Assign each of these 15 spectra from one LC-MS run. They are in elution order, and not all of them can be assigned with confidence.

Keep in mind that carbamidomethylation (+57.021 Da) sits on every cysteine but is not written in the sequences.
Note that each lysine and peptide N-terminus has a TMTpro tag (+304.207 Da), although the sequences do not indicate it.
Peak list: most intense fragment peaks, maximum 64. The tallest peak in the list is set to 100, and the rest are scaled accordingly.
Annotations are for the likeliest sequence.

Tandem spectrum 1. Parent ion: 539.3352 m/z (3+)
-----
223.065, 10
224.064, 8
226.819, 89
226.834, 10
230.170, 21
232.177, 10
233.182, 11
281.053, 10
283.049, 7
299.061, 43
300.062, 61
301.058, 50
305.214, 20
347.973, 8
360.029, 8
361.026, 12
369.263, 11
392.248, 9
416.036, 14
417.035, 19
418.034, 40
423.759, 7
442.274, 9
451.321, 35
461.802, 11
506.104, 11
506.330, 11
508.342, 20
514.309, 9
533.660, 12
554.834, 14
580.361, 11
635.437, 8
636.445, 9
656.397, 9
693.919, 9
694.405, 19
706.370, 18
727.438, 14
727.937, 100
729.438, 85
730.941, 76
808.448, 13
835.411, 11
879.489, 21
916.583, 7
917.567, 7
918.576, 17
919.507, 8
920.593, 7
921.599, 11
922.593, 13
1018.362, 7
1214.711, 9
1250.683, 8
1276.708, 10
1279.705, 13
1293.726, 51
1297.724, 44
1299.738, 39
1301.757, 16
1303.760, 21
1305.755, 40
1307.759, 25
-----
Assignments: 305.214 [tag ion] | 369.263 [b1++] | 451.321 [y1+] | 461.802 [b3++] | 508.342 [y2+] | 533.660 [prec-NH3+++] | 554.834 [b5++] | 694.405 [y4+] | 808.448 [y5+] | 879.489 [y6+] | 922.593 [b3+]
Sequence: KANGEGK, probability 0.90
Modified residues: only the fixed ones; Calculated monoisotopic mass: 1614.9875 Da; Explained intensity: 14%; Stretches of unproven order: G4-E5

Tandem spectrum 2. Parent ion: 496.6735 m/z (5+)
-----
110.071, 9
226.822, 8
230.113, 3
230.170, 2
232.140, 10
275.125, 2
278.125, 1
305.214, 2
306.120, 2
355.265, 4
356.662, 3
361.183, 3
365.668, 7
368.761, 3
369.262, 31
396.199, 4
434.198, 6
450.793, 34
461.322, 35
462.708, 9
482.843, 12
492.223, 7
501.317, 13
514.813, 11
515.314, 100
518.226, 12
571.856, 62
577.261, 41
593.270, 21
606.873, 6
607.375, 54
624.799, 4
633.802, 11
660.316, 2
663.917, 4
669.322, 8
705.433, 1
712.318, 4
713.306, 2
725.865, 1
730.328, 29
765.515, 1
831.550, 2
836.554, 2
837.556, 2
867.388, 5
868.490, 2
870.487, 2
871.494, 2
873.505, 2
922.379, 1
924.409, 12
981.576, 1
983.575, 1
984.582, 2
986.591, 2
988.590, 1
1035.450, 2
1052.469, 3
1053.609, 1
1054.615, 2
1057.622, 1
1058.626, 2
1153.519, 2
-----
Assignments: 110.071 [H immonium] | 230.113 [internal TQ] | 232.140 [y2+] | 275.125 [internal HH] | 305.214 [tag ion] | 356.662 [y6-H2O++] | 361.183 [y3+] | 365.668 [y6++] | 369.262 [b1++] | 434.198 [y7++] | 450.793 [b2++] | 462.708 [y8++] | 492.223 [y4+] | 515.314 [b3++] | 518.226 [y9-NH3++] | 571.856 [b4++] | 577.261 [y10++] | 593.270 [y5+] | 607.375 [b5++] | 624.799 [y11-H2O++] | 633.802 [y11++] | 660.316 [y12-H2O++] | 663.917 [b6++] | 669.322 [y12++] | 705.433 [b7-H2O++] | 712.318 [y6-H2O+] | 713.306 [y6-NH3+] | 725.865 [y13++] | 730.328 [y6+] | 867.388 [y7+] | 924.409 [y8+] | 1035.450 [y9-NH3+] | 1052.469 [y9+] | 1153.519 [y10+]
Sequence: KYELAITQGHHTMEGR, probability 0.99
Modified residues: only the fixed ones; Calculated monoisotopic mass: 2478.3299 Da; Explained intensity: 79%; Stretches of unproven order: G15-R16

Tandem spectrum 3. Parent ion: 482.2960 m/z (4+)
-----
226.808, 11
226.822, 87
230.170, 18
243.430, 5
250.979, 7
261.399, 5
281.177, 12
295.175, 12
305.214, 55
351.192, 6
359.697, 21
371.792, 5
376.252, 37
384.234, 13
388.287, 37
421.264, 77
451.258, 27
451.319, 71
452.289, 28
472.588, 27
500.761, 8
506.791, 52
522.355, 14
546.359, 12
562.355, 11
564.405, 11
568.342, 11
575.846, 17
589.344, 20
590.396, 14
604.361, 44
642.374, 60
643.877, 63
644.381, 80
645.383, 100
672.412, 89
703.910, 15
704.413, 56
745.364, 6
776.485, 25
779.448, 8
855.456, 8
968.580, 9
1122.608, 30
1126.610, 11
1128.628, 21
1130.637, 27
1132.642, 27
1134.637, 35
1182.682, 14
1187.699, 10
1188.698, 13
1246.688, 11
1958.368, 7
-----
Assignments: 295.175 [b2++] | 305.214 [tag ion] | 359.697 [b3++] | 384.234 [b4+++] | 451.319 [y1+] | 564.405 [y2+] | 575.846 [b4++] | 589.344 [b2+] | 776.485 [y4+]
Sequence: FHEKPDLK, probability 0.90
Modified residues: only the fixed ones; Calculated monoisotopic mass: 1925.1556 Da; Explained intensity: 16%; Stretches of unproven order: F1-H2, P5-D6

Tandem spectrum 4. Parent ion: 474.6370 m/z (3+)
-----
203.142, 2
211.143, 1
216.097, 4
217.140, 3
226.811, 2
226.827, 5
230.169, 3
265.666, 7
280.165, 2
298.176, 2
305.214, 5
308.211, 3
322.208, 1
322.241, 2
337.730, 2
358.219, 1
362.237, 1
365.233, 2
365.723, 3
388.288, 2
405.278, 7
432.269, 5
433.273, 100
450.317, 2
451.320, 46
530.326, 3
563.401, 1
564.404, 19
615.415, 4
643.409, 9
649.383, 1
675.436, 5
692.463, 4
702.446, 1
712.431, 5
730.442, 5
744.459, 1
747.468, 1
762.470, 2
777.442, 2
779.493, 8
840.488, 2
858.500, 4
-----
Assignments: 211.143 [internal PL] | 216.097 [internal SQ] | 280.165 [internal PLS-H2O] | 298.176 [internal PLS] | 305.214 [tag ion] | 405.278 [a1+] | 433.273 [b1+] | 451.320 [y1+] | 530.326 [b2+] | 564.404 [y2+] | 615.415 [a3+] | 643.409 [b3+] | 675.436 [y3-NH3+] | 692.463 [y3+] | 702.446 [a4+] | 712.431 [b4-H2O+] | 730.442 [b4+] | 762.470 [y4-NH3+] | 779.493 [y4+] | 840.488 [b5-H2O+] | 858.500 [b5+]
Sequence: QPLSQIK, probability 0.99
Modified residues: only the fixed ones; Calculated monoisotopic mass: 1420.8899 Da; Explained intensity: 82%; Stretches of unproven order: none

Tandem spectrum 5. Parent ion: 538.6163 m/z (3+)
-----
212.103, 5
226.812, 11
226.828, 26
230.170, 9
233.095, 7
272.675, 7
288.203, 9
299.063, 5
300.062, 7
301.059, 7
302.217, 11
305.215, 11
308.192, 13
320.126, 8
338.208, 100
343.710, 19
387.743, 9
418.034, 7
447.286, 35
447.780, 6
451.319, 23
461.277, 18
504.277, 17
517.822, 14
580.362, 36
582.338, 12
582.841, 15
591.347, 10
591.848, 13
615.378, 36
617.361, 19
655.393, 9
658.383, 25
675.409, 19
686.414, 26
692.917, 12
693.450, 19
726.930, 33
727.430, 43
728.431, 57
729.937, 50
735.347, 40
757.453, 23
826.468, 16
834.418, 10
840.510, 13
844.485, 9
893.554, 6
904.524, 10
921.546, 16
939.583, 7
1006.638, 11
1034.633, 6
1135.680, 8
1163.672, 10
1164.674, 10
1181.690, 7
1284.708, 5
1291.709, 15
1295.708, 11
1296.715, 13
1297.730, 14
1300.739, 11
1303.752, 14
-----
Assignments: 288.203 [y2+] | 305.215 [tag ion] | 504.277 [y4+] | 617.361 [y5+] | 735.347 [b4+] | 834.418 [b5+]
Sequence: EADDVYISELR, probability 0.90
Modified residues: only the fixed ones; Calculated monoisotopic mass: 1612.8269 Da; Explained intensity: 10%; Stretches of unproven order: E1-D4, S8-E9, L10-R11

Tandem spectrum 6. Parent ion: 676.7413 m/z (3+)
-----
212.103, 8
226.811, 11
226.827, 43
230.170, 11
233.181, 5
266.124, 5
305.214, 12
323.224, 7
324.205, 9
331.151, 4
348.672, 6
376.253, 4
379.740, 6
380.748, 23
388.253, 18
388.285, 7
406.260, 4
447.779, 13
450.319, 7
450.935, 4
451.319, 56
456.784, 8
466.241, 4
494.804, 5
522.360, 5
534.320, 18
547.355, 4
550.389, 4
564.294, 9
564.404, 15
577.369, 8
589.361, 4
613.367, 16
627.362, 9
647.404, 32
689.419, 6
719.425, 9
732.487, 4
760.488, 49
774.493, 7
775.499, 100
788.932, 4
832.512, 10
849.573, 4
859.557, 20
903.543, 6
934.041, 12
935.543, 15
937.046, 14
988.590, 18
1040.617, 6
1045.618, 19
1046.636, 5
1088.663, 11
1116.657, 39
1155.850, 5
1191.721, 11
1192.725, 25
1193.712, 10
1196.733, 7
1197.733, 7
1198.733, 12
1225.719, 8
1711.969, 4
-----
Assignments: 212.103 [internal PN] | 266.124 [internal GAH] | 305.214 [tag ion] | 379.740 [y4-NH3++] | 388.253 [y4++] | 406.260 [b1+] | 451.319 [y1+] | 456.784 [y5++] | 534.320 [b2+] | 564.404 [y2+] | 627.362 [b9++] | 647.404 [b3+] | 760.488 [b4+] | 775.499 [y4+] | 859.557 [b5+] | 988.590 [b6+] | 1040.617 [y7+] | 1045.618 [b7+] | 1088.663 [a8+] | 1116.657 [b8+]
Sequence: TQLLVEGAHPNLK, probability 0.99
Modified residues: only the fixed ones; Calculated monoisotopic mass: 2027.2025 Da; Explained intensity: 53%; Stretches of unproven order: P10-N11

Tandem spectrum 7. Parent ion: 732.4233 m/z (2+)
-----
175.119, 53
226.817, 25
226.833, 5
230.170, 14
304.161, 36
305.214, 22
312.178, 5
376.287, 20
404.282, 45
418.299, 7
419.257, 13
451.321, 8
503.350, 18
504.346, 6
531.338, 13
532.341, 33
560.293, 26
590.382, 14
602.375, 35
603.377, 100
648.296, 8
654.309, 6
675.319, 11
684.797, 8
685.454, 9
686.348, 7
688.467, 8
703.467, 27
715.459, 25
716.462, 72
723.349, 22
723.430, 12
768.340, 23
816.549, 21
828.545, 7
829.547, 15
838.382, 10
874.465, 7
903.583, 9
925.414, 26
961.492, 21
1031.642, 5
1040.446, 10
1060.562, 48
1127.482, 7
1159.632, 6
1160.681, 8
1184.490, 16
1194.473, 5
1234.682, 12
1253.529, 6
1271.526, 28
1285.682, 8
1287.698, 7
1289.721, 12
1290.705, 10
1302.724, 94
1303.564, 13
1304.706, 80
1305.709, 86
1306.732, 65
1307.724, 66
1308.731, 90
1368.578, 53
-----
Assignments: 175.119 [y1+] | 304.161 [y2+] | 305.214 [tag ion] | 376.287 [a1+] | 404.282 [b1+] | 503.350 [b2+] | 590.382 [b3+] | 648.296 [y5+] | 685.454 [b4-H2O+] | 703.467 [b4+] | 816.549 [b5+] | 874.465 [y7+] | 903.583 [b6+] | 961.492 [y8+] | 1031.642 [b7+] | 1060.562 [y9+] | 1160.681 [b8+] | 1289.721 [b9+]
Sequence: VVSLLSQEER, probability 0.99
Modified residues: only the fixed ones; Calculated monoisotopic mass: 1462.8316 Da; Explained intensity: 24%; Stretches of unproven order: none
Apparently also in the isolation window: NLALLPSGSDSYDTFHR (3+), giving 312.178 [y2+] | 532.341 [b2+] | 560.293 [y4+] | 603.377 [b3+] | 675.319 [y5+] | 716.462 [b4+] | 829.547 [b5+] | 838.382 [y6+] | 925.414 [y7+] | 1040.446 [y8+] | 1184.490 [y10+] | 1271.526 [y11+] | 1368.578 [y12+]

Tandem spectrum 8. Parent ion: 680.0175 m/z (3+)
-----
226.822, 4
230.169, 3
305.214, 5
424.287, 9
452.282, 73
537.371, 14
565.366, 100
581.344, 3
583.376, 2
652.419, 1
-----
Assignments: 305.214 [tag ion] | 565.366 [y2+]
Sequence: DNPVFMGMGYGNK, probability 0.60

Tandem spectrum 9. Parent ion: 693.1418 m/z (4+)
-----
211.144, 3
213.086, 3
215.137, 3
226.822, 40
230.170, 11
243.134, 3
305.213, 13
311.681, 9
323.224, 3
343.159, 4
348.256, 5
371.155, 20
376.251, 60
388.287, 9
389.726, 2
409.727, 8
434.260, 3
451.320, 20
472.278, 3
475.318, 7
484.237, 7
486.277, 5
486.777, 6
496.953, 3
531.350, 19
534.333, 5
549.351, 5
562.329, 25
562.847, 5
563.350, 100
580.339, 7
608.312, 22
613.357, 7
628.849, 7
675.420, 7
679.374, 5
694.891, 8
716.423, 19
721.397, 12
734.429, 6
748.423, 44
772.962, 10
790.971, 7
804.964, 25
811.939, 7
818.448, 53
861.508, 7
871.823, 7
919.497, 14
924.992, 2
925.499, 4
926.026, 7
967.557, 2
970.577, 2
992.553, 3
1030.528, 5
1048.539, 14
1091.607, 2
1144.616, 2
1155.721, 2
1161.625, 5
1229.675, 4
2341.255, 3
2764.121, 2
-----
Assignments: 211.144 [internal PI] | 215.137 [internal IT] | 243.134 [internal EI] | 305.213 [tag ion] | 371.155 [internal PSGE] | 409.727 [y7++] | 475.318 [b2+] | 484.237 [internal PSGEI] | 563.350 [b5++] | 608.312 [y5+] | 628.849 [y11-H2O++] | 721.397 [y6+] | 748.423 [b9++] | 804.964 [b10++] | 818.448 [y7+] | 861.508 [b11++] | 919.497 [y8+] | 926.026 [b12++] | 1030.528 [y9-H2O+] | 1048.539 [y9+] | 1161.625 [y10+]
Sequence: GLM[+15.9949]AKPSGEIIETPITANFR, probability 0.90
Modified residues: oxidation on M3; Calculated monoisotopic mass: 2768.5392 Da; Explained intensity: 51%; Stretches of unproven order: G1-L2, M3-K5, P6-E9, T16-R20

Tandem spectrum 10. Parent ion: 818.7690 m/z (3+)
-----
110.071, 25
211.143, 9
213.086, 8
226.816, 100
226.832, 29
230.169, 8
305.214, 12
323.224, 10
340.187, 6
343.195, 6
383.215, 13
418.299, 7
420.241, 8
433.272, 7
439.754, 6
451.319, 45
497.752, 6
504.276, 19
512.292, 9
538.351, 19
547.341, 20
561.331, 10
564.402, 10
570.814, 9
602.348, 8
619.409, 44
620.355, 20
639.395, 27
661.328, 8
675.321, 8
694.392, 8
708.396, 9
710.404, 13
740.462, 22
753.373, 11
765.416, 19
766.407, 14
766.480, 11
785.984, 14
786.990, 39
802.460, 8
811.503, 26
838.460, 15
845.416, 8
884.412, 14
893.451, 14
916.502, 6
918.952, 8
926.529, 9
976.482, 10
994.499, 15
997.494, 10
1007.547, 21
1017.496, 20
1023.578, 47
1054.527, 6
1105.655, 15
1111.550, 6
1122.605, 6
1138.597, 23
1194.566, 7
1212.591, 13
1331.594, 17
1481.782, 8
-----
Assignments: 305.214 [tag ion] | 433.272 [b1+] | 451.319 [y1+] | 538.351 [y2+] | 561.331 [b2+] | 639.395 [y3+] | 708.396 [b3+] | 765.416 [b4+] | 802.460 [y4+] | 916.502 [y5+] | 1007.547 [b6+] | 1138.597 [b7+]
Sequence: QQFGLEMIASENYTSK, probability 0.99
Modified residues: only the fixed ones; Calculated monoisotopic mass: 2453.2758 Da; Explained intensity: 21%; Stretches of unproven order: L5-E6, I8-E11

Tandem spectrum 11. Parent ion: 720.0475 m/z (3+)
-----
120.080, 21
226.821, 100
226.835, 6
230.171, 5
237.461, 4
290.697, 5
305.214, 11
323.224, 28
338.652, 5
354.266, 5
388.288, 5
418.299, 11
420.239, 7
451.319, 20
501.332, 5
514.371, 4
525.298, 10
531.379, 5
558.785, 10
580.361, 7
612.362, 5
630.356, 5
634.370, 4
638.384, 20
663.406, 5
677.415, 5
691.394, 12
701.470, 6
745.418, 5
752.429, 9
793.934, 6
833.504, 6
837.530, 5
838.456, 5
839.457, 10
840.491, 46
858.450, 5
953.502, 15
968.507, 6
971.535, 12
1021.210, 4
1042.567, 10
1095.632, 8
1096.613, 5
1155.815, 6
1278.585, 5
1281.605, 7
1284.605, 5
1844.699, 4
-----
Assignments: 305.214 [tag ion] | 525.298 [b2+] | 630.356 [y5+] | 638.384 [b3+] | 752.429 [b4+] | 839.457 [b5+] | 840.491 [y7+] | 953.502 [b6+] | 971.535 [y8+] | 1042.567 [y9+]
Sequence: YGINSNYAMPLINVER, probability 0.99
Modified residues: only the fixed ones; Calculated monoisotopic mass: 2157.1213 Da; Explained intensity: 28%; Stretches of unproven order: Y1-G2, P10-L11, I12-R16

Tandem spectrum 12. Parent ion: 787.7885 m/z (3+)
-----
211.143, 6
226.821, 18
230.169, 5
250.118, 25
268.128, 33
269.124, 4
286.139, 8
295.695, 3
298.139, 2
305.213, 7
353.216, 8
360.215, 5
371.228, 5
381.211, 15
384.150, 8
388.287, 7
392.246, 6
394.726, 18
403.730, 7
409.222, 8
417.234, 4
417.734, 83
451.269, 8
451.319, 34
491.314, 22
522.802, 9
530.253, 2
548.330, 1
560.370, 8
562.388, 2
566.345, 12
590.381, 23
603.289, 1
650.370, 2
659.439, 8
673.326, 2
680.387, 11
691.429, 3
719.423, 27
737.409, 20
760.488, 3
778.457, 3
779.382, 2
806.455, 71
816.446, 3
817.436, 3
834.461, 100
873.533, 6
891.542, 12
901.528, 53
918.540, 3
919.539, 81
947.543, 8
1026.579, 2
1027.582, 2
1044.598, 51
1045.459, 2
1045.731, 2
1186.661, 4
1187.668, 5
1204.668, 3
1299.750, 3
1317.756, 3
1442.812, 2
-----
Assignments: 211.143 [internal IP] | 268.128 [internal PTS-H2O] | 269.124 [internal PGN] | 286.139 [internal PTS] | 305.213 [tag ion] | 384.150 [internal PGND] | 392.246 [b1+] | 409.222 [y5-NH3++] | 417.734 [y5++] | 451.319 [y1+] | 491.314 [b2+] | 522.802 [y7++] | 548.330 [y2-H2O+] | 562.388 [a3+] | 566.345 [y2+] | 590.381 [b3+] | 680.387 [y3+] | 691.429 [a4+] | 719.423 [b4+] | 737.409 [y4+] | 778.457 [y12++] | 806.455 [b5+] | 816.446 [y5-H2O+] | 817.436 [y5-NH3+] | 834.461 [y5+] | 891.542 [a6+] | 901.528 [b6-H2O+] | 919.539 [b6+] | 947.543 [y6+] | 1026.579 [y7-H2O+] | 1044.598 [y7+] | 1186.661 [b9-H2O+] | 1187.668 [b9-H2O+ iso1] | 1204.668 [b9+] | 1299.750 [b10-H2O+] | 1317.756 [b10+] | 1442.812 [y11+]
Sequence: SVVESIPTSLPLPGNDK, probability 0.99
Modified residues: only the fixed ones; Calculated monoisotopic mass: 2360.3448 Da; Explained intensity: 81%; Stretches of unproven order: P7-S9

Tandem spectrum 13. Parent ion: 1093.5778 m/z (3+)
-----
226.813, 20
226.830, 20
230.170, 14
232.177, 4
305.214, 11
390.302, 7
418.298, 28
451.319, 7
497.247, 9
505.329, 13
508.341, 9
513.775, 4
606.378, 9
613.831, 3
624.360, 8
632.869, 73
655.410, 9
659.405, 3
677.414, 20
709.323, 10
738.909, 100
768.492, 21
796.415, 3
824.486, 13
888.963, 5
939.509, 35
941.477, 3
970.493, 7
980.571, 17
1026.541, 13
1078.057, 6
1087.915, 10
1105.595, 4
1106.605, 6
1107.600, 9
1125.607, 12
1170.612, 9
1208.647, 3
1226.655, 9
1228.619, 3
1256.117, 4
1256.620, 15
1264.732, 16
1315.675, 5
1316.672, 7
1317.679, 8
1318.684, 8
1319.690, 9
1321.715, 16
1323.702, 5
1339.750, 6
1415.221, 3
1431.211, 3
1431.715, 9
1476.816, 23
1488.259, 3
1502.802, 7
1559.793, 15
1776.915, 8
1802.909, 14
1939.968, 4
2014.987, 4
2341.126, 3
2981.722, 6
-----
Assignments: 305.214 [tag ion] | 390.302 [a1+] | 418.298 [b1+] | 451.319 [y1+] | 497.247 [internal PDQR] | 505.329 [b2+] | 508.341 [y2+] | 606.378 [b3+] | 624.360 [y8-NH3++] | 632.869 [y8++] | 655.410 [y3+] | 659.405 [b4-H2O+] | 677.414 [b4+] | 709.323 [internal PDQRPD] | 738.909 [y10++] | 768.492 [y4+] | 796.415 [y11++] | 824.486 [b5+] | 888.963 [y13++] | 939.509 [b6+] | 970.493 [y14++] | 980.571 [y6+] | 1026.541 [b7+] | 1107.600 [b8-H2O+] | 1125.607 [b8+] | 1170.612 [y18++] | 1208.647 [b9-H2O+] | 1226.655 [b9+] | 1256.117 [b20++] | 1264.732 [y8+] | 1339.750 [b10+] | 1431.211 [y23++] | 1431.715 [y23++ iso1] | 1476.816 [y10+] | 1502.802 [b11+] | 1776.915 [y13+] | 1802.909 [b14+] | 1939.968 [y14+] | 2014.987 [b16+]
Sequence: LSTAFDSVTLYGQDPDQRPDIFGK, probability 0.99
Modified residues: only the fixed ones; Calculated monoisotopic mass: 3277.7116 Da; Explained intensity: 74%; Stretches of unproven order: G12-Q13, P15-D16, Q17-R18, P19-D20

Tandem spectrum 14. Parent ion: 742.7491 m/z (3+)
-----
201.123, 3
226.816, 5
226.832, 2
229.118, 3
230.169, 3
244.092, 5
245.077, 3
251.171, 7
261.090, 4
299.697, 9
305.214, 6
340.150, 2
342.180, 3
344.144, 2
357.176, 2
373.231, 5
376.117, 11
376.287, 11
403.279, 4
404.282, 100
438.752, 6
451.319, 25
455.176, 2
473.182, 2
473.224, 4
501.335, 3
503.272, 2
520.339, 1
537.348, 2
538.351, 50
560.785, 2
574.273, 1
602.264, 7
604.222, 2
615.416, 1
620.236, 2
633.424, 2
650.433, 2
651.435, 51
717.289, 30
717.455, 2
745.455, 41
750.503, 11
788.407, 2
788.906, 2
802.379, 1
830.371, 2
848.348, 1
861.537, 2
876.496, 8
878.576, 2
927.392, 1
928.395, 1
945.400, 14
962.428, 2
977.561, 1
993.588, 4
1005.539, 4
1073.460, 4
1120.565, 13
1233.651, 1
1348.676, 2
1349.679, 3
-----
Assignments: 201.123 [internal LS] | 229.118 [internal DL] | 244.092 [internal DQ] | 245.077 [internal ED] | 261.090 [internal ME] | 305.214 [tag ion] | 342.180 [internal PPF] | 344.144 [internal DLD] | 357.176 [internal LDQ] | 376.117 [internal MED] | 376.287 [a1+] | 404.282 [b1+] | 451.319 [y1+] | 473.224 [internal PPFM] | 501.335 [b2+] | 520.339 [y2-H2O+] | 538.351 [y2+] | 602.264 [internal PPFME] | 620.236 [internal PFMED] | 633.424 [y3-H2O+] | 651.435 [y3+] | 717.289 [internal PPFMED] | 745.455 [b4+] | 750.503 [y4+] | 861.537 [y5-NH3+] | 876.496 [b5+] | 993.588 [y6+] | 1005.539 [b6+] | 1120.565 [b7+] | 1233.651 [b8+] | 1348.676 [b9+] | 1349.679 [b9+ iso1]
Sequence: VPPFMEDLDQVLSK, probability 0.99
Modified residues: only the fixed ones; Calculated monoisotopic mass: 2225.2263 Da; Explained intensity: 82%; Stretches of unproven order: P3-F4

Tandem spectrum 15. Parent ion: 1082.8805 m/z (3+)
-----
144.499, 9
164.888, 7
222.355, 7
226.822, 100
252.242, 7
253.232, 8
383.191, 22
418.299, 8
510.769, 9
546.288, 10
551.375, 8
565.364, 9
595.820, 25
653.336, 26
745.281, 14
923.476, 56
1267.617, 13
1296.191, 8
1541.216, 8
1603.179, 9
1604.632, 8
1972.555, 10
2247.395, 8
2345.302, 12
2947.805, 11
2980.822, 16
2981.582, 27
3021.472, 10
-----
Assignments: 418.299 [b1+] | 565.364 [b2+] | 923.476 [b5+] | 1267.617 [y9+]
Sequence: IFENDPAVDMVMTIVGNSNNESNK, probability 0.60

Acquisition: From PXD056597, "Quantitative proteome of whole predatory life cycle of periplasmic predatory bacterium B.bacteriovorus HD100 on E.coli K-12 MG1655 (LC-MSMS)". The material is from Bdellovibrio bacteriovorus HD100. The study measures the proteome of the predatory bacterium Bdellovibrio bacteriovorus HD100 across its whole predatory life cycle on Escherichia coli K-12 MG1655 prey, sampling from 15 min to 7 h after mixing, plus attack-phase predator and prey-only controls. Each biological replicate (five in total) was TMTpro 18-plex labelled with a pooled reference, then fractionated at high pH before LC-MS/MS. The digest was prepared with trypsin. Instrument for these spectra: Orbitrap Fusion Lumos.